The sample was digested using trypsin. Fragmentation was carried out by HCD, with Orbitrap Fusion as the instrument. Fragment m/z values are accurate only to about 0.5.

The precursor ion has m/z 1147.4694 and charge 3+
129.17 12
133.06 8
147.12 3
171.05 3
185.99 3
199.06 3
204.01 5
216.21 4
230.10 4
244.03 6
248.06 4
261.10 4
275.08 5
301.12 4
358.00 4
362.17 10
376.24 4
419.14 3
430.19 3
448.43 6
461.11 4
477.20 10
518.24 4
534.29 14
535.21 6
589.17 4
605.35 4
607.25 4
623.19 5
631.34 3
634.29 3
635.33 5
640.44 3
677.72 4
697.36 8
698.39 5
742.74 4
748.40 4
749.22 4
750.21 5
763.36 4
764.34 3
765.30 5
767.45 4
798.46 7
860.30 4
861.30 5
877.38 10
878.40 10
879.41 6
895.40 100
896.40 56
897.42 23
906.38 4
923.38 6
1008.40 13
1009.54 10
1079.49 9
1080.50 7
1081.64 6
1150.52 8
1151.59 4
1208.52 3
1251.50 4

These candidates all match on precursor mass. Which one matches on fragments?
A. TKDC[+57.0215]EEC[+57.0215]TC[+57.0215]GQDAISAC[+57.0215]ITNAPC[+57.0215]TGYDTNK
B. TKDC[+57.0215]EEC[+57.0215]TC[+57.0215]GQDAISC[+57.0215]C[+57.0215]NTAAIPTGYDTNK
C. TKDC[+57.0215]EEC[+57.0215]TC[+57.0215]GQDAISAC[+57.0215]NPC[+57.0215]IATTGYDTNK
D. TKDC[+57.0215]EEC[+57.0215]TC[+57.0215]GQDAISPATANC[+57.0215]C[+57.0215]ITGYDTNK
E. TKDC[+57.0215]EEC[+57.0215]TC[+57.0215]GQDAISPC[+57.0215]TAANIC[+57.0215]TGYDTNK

Choice B, TKDC[+57.0215]EEC[+57.0215]TC[+57.0215]GQDAISC[+57.0215]C[+57.0215]NTAAIPTGYDTNK. Matched ions (b and y): 14 for A, 20 for B, 14 for C, 14 for D and 14 for E.

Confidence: secure, 99%
What each peak is:
- y1 +K, 147.12
- y2 +N, 261.10
- y3 +T, 362.17
- y4 +D, 477.20
- y6 +GY, 697.36
- y7 +T, 798.46
- y8 +P, 895.40
- y9 +I, 1008.40
- y10 +A, 1079.49
- y11 +A, 1150.52
- y12 +T, 1251.50
- b2 +TK, 230.10
- b5 +DC[+57.0215]E, 634.29
- b7 +EC[+57.0215], 923.38
- b12^2+, 742.74
- y1-H2O, 129.17
- y5-NH3, 623.19
- y8-H2O, 877.38
- b15^2+ or y8-NH3, 878.40
- y8 isotope, 896.40
- y9 isotope, 1009.54
- y10 isotope, 1080.50
- y11 isotope, 1151.59